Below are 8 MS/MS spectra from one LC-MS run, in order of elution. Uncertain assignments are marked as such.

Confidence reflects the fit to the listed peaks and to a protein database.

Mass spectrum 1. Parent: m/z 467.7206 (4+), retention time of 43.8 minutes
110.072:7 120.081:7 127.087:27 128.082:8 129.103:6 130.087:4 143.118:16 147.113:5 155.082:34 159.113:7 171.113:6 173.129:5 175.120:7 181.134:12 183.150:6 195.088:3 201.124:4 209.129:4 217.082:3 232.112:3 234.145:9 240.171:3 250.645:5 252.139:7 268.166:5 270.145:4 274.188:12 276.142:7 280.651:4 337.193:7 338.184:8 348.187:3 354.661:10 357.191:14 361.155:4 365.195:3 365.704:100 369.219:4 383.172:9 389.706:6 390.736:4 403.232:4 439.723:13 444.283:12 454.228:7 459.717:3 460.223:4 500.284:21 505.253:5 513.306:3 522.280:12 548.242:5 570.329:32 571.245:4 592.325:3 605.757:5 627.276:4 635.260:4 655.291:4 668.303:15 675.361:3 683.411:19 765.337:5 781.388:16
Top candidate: VTC(cam)VVVDISQNDPEVR, carrying a calcium ion in place of two protons (+37.947 Da) at an undetermined site, tentative
Peak identities:
  175.120 y1
  274.188 y2
  403.232 y3
  500.284 y4
  250.645 y4++
  605.757 y10++
  655.291 y11++
  201.124 b2
  361.155 b3
  460.223 b4
  173.129 a2

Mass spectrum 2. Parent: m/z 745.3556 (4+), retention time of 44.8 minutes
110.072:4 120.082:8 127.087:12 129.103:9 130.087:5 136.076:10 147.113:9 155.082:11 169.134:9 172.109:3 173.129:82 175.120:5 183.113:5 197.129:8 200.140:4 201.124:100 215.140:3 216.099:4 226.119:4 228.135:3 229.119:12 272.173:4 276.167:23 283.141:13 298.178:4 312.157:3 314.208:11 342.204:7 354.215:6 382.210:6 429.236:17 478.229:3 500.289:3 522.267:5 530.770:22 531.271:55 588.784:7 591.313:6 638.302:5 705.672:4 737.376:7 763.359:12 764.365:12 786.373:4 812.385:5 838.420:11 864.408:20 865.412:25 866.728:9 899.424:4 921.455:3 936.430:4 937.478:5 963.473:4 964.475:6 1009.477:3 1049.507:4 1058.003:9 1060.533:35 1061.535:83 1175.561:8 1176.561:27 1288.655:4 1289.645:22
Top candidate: GPQVYTM(ox)APPKEEMTQSQVSITC(cam)MVK and a sodium ion in place of a proton (+21.982 Da), position not fixed by the fragments, tentative
Peak identities:
  147.113 y1
  638.302 y5
  838.420 y7
  1009.477 y17++
  1058.003 y18++
  705.672 y18+++
  899.424 y23+++
  155.082 b2
  283.141 b3
  382.210 b4
  129.103 y1-H2O
  130.087 y1-NH3
  812.385 y14-H2O++
  127.087 a2
  354.215 a4
  136.076 imm(Y)

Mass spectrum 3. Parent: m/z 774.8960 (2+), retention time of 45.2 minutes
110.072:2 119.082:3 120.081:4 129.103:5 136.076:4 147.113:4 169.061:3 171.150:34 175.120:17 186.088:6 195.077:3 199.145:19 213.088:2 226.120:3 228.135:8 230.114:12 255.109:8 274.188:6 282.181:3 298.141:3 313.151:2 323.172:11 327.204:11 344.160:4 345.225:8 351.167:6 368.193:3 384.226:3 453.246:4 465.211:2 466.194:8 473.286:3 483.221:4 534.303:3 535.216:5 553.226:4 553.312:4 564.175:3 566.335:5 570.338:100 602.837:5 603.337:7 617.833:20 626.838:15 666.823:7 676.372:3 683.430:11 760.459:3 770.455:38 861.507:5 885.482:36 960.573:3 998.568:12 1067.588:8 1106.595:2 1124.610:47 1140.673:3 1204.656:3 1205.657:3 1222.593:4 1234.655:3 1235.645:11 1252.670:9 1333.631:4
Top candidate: VVQGS(ph)LDSLPQAVR, firm
Monoisotopic mass: 1547.7709 Da
Peak identities:
  175.120 y1
  274.188 y2
  345.225 y3
  473.286 y4
  570.338 y5
  770.455 y7
  885.482 y8
  998.568 y9
  1222.593 y11
  199.145 b2
  327.204 b3
  384.226 b4
  553.312 y5-NH3
  1067.588 y10-H3PO4
  534.303 y10-H3PO4++
  1124.610 y11-H3PO4
  1252.670 y12-H3PO4
  1333.631 y12-NH3
  626.838 y12-H3PO4++
  666.823 y12-H2O++
  676.372 y13-H3PO4++
  453.246 b5-H3PO4
  566.335 b6-H3PO4
  1106.595 b11-H3PO4
  171.150 a2
  186.088 int QG
  226.120 int PQ
  228.135 int VQ

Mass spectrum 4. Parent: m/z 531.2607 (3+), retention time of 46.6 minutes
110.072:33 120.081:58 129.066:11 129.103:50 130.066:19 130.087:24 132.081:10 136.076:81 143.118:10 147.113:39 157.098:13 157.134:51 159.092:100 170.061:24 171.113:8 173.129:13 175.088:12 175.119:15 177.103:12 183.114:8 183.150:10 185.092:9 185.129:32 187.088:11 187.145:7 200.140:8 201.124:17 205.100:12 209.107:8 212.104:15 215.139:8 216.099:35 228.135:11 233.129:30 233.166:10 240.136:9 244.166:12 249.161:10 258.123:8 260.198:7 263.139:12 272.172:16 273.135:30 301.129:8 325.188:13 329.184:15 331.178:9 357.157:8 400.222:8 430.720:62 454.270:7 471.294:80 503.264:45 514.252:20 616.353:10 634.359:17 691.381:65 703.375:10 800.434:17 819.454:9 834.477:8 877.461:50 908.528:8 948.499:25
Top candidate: TNLAMM(ox)NPSLP(ox)GWK, speculative; TNLAMM(ox)NPSLPGW(ox)K, speculative; TNLAM(ox)MNPSLP(ox)GWK, speculative; TNLAM(ox)MNPSLPGW(ox)K, speculative
These differ only in where the modification sits.
Peak identities under the best match:
  147.113 y1
  503.264 y4
  616.353 y5
  703.375 y6
  800.434 y7
  216.099 b2
  329.184 b3
  400.222 b4
  129.103 y1-H2O
  130.087 y1-NH3
  357.157 int P(ox)GW
  159.092 imm(W)

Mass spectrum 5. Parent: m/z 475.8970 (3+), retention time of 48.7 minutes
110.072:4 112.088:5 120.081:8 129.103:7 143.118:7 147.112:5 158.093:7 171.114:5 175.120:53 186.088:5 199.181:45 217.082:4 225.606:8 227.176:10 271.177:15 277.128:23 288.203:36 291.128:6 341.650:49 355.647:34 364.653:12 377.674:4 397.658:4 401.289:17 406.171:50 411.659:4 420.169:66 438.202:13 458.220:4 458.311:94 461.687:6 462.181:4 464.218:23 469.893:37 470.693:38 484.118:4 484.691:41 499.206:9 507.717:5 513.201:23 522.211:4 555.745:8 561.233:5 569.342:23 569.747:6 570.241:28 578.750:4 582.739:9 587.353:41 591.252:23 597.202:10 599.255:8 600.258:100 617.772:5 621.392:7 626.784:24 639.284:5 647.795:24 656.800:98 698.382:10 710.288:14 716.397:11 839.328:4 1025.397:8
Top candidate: LLGQMEEEGILR and a calcium ion in place of two protons (+37.947 Da), position not fixed by the fragments, good
Peak identities:
  175.120 y1
  288.203 y2
  401.289 y3
  458.311 y4
  587.353 y5
  716.397 y6
  507.717 y8++
  600.258 y10++
  656.800 y11++
  438.202 y11+++
  227.176 b2
  710.288 b6
  839.328 b7
  1025.397 b9
  158.093 y1-NH3
  271.177 y2-NH3
  569.342 y5-H2O
  698.382 y6-H2O
  499.206 y8-NH3++
  591.252 y10-H2O++
  647.795 y11-H2O++
  199.181 a2
  469.893 p-H2O+++
  143.118 int LG-CO
  171.114 int LG
  186.088 int GQ
  484.118 int GQME(ca)
  112.088 imm(R-NH3)

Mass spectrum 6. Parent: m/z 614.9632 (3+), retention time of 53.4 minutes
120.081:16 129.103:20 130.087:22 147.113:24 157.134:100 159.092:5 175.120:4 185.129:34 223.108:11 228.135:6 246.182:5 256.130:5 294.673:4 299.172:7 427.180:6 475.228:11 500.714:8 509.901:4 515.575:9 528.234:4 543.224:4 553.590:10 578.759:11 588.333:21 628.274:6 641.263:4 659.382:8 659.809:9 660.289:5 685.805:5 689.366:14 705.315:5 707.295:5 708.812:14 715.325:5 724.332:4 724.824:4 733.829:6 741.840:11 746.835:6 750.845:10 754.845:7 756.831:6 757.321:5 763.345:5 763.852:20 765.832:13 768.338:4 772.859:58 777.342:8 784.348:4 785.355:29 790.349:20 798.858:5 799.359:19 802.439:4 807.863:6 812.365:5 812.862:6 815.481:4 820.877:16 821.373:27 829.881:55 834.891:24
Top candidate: AINPENGFFGVAPGTSVK + a calcium ion in place of two protons (+37.947 Da) (site open), tentative
Peak identities:
  147.113 y1
  246.182 y2
  588.333 y6
  294.673 y6++
  724.332 y14++
  772.859 y15++
  515.575 y15+++
  829.881 y16++
  553.590 y16+++
  185.129 b2
  299.172 b3
  129.103 y1-H2O
  130.087 y1-NH3
  715.325 y14-H2O++
  763.852 y15-H2O++
  820.877 y16-H2O++
  821.373 y16-NH3++
  157.134 a2
  228.135 int IN
  256.130 int PGT
  120.081 imm(F)

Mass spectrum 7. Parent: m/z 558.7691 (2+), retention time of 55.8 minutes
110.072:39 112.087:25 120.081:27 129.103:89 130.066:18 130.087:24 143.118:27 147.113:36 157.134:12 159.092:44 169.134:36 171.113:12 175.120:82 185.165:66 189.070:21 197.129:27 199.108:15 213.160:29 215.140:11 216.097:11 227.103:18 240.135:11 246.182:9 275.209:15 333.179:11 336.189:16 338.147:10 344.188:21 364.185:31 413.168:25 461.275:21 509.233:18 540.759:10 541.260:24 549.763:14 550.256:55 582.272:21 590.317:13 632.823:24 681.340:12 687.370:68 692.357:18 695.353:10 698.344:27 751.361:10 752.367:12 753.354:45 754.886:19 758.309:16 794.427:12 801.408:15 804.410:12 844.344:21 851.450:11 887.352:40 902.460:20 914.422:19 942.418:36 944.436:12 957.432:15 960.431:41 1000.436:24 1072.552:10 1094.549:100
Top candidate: VLEWMFNR + a sodium ion in place of a proton (+21.982 Da) (site open), good
Peak identities:
  175.120 y1
  753.354 y5
  509.233 y7++
  213.160 b2
  364.185 b3
  942.418 b7
  887.352 y6-NH3
  1000.436 y7-NH3
  185.165 a2
  336.189 a3
  914.422 a7
  549.763 p-H2O++
  112.087 imm(R-NH3)
  120.081 imm(F)
  159.092 imm(W)

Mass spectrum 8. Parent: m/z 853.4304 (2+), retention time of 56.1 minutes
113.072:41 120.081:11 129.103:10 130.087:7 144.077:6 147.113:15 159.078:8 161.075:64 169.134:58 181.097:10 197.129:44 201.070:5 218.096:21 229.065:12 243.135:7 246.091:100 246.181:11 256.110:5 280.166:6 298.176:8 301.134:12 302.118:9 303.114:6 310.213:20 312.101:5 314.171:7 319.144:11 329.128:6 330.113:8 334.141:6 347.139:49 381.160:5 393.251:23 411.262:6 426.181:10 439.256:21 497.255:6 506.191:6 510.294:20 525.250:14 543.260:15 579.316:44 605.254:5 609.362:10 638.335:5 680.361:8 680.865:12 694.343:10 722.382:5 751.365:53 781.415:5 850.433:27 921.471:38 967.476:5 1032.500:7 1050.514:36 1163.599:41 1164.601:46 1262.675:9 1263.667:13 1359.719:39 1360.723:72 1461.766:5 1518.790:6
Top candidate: M(cam)GTPVLEAVGDGEFVK, tentative; (cam)-MGTPVLEAVGDGEFVK, speculative
These differ only in where the modification sits.
Peak identities under the best match:
  147.113 y1
  246.181 y2
  393.251 y3
  579.316 y5
  694.343 y6
  751.365 y7
  850.433 y8
  921.471 y9
  1050.514 y10
  1163.599 y11
  1262.675 y12
  1359.719 y13
  680.361 y13++
  246.091 b2
  347.139 b3
  543.260 b5
  129.103 y1-H2O
  130.087 y1-NH3
  1032.500 y10-H2O
  329.128 b3-H2O
  426.181 b4-H2O
  525.250 b5-H2O
  638.335 b6-H2O
  161.075 a1
  218.096 a2
  319.144 a3
  159.078 int GT
  169.134 int PV-CO
  197.129 int PV
  243.135 int LE
  280.166 int TPV-H2O
  298.176 int TPV
  310.213 int PVL
  314.171 int LEA
  334.141 int GEF
  411.262 int TPVL
  439.256 int PVLE
  510.294 int PVLEA
  609.362 int PVLEAV
  120.081 imm(F)
  680.865 y13++ iso1
  1164.601 y11 iso1

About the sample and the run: The material is from Homo sapiens. enzyme=trypsin. The instrument in this experiment was Q Exactive; ions were fragmented by HCD.